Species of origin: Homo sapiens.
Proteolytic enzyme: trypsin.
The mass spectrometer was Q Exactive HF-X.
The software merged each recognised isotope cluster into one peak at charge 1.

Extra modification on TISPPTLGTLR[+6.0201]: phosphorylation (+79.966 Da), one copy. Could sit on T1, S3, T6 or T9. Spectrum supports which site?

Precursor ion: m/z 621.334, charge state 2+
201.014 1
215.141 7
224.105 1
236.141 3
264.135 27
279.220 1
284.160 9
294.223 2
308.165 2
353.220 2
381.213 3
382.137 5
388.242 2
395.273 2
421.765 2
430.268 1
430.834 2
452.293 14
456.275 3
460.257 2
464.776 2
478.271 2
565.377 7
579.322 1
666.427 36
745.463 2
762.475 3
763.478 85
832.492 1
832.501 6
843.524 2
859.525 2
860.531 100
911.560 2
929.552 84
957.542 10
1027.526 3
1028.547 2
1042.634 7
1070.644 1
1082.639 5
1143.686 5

The ions b2 at 215.141 and y9 at 1027.526 fit S3 and not T1. S3 accounts for y6 at 666.427, y7 at 763.478 and y8 at 860.531, which T6 cannot do. Agreement with y6 at 666.427, y7 at 763.478 and y8 at 860.531 is found for S3 but not for T9. The site is S3, and the peptide is written TIS[+79.9663]PPTLGTLR[+6.0201].

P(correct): 99%
Annotation:
294.22  y2
395.27  y3
452.29  y4
565.38  y5
666.43  y6
763.48  y7
860.53  y8
1027.53  y9
215.14  b2
382.14  b3
745.46  y7-H2O
421.77  y8-H2O²⁺
929.55  y9-H3PO4
1042.63  y10-H3PO4
284.16  b3-H3PO4
381.21  b4-H3PO4
478.27  b5-H3PO4
579.32  b6-H3PO4